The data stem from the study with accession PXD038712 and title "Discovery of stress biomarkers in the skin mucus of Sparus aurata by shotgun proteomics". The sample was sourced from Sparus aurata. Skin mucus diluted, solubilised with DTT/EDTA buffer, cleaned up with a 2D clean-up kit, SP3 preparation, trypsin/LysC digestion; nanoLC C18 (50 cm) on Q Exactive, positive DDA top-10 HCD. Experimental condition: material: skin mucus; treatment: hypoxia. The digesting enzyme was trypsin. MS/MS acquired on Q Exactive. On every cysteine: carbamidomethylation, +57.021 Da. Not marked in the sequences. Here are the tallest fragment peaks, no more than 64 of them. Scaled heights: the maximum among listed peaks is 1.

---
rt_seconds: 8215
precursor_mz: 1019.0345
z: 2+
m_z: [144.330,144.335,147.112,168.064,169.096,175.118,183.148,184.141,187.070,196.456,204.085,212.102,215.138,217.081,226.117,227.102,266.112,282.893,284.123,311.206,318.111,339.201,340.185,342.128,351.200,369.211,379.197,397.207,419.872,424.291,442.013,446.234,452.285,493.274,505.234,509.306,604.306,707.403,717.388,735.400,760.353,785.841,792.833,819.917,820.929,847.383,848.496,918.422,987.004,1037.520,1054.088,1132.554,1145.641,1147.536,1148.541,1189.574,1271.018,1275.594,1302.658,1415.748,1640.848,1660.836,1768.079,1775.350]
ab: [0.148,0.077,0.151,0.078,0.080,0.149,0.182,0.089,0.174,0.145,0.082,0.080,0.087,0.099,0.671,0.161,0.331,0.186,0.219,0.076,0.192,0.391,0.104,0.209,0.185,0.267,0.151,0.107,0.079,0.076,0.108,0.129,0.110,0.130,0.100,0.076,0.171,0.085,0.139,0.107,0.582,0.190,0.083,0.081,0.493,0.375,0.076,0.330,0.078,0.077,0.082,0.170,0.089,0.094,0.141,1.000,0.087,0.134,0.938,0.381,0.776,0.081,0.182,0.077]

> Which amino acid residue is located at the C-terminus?
R, arginine.

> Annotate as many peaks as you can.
{"175.118": "y_1", "187.070": "b_2", "215.138": "int LT", "217.081": "int ES", "226.117": "int PQ", "266.112": "b_3-H2O", "284.123": "b_3", "339.201": "int LPQ", "369.211": "a_4", "379.197": "b_4-H2O", "397.207": "b_4", "452.285": "int LPQI", "505.234": "y_5", "509.306": "int PQILG", "604.306": "b_6-H2O", "707.403": "a_7", "717.388": "b_7-H2O", "735.400": "b_7", "760.353": "y_8", "820.929": "y_17++", "847.383": "y_9", "918.422": "y_10", "1132.554": "y_12", "1189.574": "y_13", "1302.658": "y_14", "1415.748": "y_15", "1640.848": "y_17"}

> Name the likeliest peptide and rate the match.
1. EGPLPQILGLTASPGTGGESR - confident, 99%

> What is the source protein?
RNA helicase (DHX58, A0A671XPU7), residues 189 to 209.

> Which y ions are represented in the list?
y1, y5, y8, y9, y10, y12, y13, y14, y15 and y17.

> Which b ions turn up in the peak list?
b2, b3, b4 and b7.